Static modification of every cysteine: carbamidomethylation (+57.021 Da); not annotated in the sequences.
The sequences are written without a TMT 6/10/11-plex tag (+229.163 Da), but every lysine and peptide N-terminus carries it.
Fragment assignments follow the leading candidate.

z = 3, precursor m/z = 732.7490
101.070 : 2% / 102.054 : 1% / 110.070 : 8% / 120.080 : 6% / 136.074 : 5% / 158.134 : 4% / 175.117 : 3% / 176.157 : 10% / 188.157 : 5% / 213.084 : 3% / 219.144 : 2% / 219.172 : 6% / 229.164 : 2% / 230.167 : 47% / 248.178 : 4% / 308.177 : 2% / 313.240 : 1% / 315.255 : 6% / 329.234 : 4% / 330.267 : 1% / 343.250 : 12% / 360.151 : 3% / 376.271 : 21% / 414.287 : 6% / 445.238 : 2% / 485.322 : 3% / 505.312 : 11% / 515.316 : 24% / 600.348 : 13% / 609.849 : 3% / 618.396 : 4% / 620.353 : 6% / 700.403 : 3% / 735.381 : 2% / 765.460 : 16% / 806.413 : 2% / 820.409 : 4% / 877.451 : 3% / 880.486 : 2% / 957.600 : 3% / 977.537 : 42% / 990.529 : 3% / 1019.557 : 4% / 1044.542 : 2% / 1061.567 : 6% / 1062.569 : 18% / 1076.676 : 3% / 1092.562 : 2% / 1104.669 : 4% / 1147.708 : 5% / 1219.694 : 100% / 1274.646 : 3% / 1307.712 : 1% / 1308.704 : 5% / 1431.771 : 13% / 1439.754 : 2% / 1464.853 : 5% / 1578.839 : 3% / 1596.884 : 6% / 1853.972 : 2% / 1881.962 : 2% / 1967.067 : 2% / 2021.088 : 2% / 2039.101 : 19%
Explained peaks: 1219.69 (b7) | 230.17 (tag ion) | 977.54 (y6) | 376.27 (y1) | 765.46 (y4) | 600.35 (b4) | 1431.77 (b9) | 343.25 (b1) | 505.31 (y2) | 315.26 (a1) | 620.35 (internal-DKF) | 1596.88 (y9) | 414.29 (b2) | 120.08 (imm(F)) | 1104.67 (b6) | 618.40 (y3) | 1578.84 (b10) | 485.32 (b3) | 1076.68 (a6) | 957.60 (b5) | 360.15 (internal-FDP) | 213.08 (internal-DP) | 1853.97 (y12) | 880.49 (y5) | 1092.56 (y7) | 735.38 (internal-DKFD) | 102.05 (imm(E))
Top candidate: LAADKFDPDFIEK
Chance of being right: 0.99
Modifications: only the fixed ones
Formula: C94[13C]12H165N18[15N]3O28
Intensity explained: 66%
Cleavages seen: 12 of 12
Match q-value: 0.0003
Protein match: PX domain-containing protein (NEMVEDRAFT_v1g246794, A7SQP0)
Measured neutral mass: 2195.225 Da
Residues the ladder does not order: none

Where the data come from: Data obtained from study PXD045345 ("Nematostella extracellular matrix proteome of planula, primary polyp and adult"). The material is from Nematostella vectensis. Sample details: material: decellularized mesoglea (extracellular matrix). The protease here was trypsin. Run on Q Exactive.